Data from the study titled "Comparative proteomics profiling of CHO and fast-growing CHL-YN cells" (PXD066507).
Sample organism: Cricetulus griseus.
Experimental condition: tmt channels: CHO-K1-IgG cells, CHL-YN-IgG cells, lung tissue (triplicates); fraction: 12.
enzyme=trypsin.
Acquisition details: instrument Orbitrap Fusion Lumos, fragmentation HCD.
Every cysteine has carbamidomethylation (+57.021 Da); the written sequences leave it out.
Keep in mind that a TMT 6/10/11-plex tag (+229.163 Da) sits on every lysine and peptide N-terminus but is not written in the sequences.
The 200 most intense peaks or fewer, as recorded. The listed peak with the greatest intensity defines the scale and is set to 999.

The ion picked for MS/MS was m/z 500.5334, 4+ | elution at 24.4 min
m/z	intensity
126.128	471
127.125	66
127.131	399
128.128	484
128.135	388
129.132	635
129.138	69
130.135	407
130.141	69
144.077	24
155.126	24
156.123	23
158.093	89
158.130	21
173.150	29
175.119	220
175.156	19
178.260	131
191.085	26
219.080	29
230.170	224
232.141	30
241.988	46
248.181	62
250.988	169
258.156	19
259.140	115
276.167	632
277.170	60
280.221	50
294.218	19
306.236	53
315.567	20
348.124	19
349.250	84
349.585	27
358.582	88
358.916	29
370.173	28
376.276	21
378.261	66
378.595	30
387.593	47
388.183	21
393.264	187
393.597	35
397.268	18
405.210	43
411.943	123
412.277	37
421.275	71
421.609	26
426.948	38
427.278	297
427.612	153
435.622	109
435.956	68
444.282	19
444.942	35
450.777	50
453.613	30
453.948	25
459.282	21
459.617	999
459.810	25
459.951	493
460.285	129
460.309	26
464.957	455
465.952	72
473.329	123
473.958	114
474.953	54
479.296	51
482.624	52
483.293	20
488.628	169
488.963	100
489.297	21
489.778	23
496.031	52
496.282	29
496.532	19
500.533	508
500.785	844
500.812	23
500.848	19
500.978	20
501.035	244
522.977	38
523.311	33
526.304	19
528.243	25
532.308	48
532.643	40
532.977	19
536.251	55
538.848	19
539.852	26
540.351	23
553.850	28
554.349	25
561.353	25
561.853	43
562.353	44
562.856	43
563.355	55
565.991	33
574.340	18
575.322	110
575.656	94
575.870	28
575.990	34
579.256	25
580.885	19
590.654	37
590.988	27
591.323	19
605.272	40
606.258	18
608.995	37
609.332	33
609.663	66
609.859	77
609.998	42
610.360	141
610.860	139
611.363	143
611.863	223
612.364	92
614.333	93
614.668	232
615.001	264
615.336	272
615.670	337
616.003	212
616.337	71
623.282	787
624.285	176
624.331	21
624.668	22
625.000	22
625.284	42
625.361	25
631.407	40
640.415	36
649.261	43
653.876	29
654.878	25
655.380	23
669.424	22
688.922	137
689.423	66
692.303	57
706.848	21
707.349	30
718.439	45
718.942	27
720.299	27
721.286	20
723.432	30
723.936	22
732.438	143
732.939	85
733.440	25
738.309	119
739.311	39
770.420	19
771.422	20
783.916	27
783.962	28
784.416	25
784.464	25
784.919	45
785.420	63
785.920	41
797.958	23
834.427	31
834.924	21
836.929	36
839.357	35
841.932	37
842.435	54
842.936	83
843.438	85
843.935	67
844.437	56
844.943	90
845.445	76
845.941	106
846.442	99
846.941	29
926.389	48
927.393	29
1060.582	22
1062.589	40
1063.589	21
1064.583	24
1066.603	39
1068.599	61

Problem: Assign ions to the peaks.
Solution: b6³⁺ 459.617 | p⁴⁺ isotope 500.785 | y5 623.282 | reporter ion 129.132 | y2 276.167 | p⁴⁺ 500.533 | b6³⁺ isotope 459.951 | reporter ion 128.128 | reporter ion 126.128 | reporter ion 130.135 | reporter ion 127.131 | reporter ion 128.135 | tag ion 230.170 | y1 175.119 | y5 isotope 624.285 | b7³⁺ 488.628 | b7²⁺ 732.438 | b6²⁺ 688.922 | b6³⁺ 2nd isotope 460.285 | y6 738.309 | y2-NH3 259.140 | b9³⁺ 575.322 | b7³⁺ isotope 488.963 | b9³⁺ isotope 575.656 | y1-NH3 158.093 | b3³⁺ 358.582 | b7²⁺ isotope 732.939 | b5³⁺ 421.275 | reporter ion 130.141 | reporter ion 129.138 | b6²⁺ isotope 689.423 | reporter ion 127.125 | y2 isotope 277.170 | y4 536.251 | p-H2O⁴⁺ 496.031 | b8³⁺ 532.308 | y8 926.389 | b4³⁺ 387.593 | y3 405.210 | b5²⁺ 631.407 | b8³⁺ isotope 532.643 | y5-H2O 605.272 | y6 isotope 739.311 | y7 839.357 | b9³⁺ 2nd isotope 575.990 | b7-H2O²⁺ 723.432 | y10²⁺ isotope 707.349 | b3³⁺ isotope 358.916 | p-H2O⁴⁺ isotope 496.282 | int SM 219.080 | y8 isotope 927.393 | y6-H2O 720.299 | b5³⁺ isotope 421.609 | int SM-CO 191.085 | b7²⁺ 2nd isotope 733.440 | b8²⁺ 797.958 | b7-H2O²⁺ isotope 723.936 | y10²⁺ 706.848 | b7³⁺ 2nd isotope 489.297 | y3-NH3 388.183 | y6-NH3 721.286 | b2³⁺ 315.567 | b4²⁺ 580.885 | b1²⁺ 294.218 | p-H2O⁴⁺ 2nd isotope 496.532 | b8³⁺ 2nd isotope 532.977 | int SME 348.124 | y2-H2O 258.156 | int KES 574.340 | y5-NH3 606.258

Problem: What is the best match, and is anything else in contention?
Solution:
#1 KKESTN(deam)SMETR, 99%

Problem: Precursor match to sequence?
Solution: Error +1.0 ppm vs. calculated m/z 500.5329.

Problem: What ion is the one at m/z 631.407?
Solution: You are looking at b5²⁺ at m/z 631.407, which corresponds to the first 5 residues (KKEST), charge 2+.